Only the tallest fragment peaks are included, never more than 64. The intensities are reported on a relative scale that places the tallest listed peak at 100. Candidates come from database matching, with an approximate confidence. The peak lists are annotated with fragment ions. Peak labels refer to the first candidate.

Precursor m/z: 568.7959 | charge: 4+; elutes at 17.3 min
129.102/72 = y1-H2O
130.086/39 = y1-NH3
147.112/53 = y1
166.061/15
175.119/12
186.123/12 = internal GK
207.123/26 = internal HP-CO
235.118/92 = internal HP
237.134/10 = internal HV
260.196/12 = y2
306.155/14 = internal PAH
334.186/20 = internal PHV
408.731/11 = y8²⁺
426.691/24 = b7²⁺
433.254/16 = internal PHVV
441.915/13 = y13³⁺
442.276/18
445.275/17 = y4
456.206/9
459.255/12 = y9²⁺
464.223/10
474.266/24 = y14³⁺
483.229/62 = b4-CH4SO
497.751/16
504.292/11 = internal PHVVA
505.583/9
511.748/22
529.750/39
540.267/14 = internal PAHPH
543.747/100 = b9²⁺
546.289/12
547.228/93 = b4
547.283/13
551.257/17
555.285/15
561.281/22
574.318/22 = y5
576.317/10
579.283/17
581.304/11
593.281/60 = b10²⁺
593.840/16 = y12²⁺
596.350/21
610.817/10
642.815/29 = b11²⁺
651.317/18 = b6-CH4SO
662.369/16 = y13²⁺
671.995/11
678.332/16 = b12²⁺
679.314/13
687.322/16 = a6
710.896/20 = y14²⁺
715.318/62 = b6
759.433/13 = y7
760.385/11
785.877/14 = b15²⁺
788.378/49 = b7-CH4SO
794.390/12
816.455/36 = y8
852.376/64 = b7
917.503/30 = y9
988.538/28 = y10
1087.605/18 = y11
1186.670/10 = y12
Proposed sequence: M[+15.9949]RQDPAHPHVVATGGKENALK [0.99]
Mods: oxidation on M1
Backbone bonds with an ion: 15 of 20
Order not shown by the fragments: M1-D4, P5-A6, N18-A19

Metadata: Organism: Homo sapiens. Recorded for this sample: clinical group: histologically normal; time: fetal; material: testis; extract: basic reversed-phase peptide fractionation; method: basic reversed-phase fractionation, LTQ Orbitrap Elite; fraction: 25. The peptides come from proteins digested with trypsin. Ion dissociation was performed by HCD.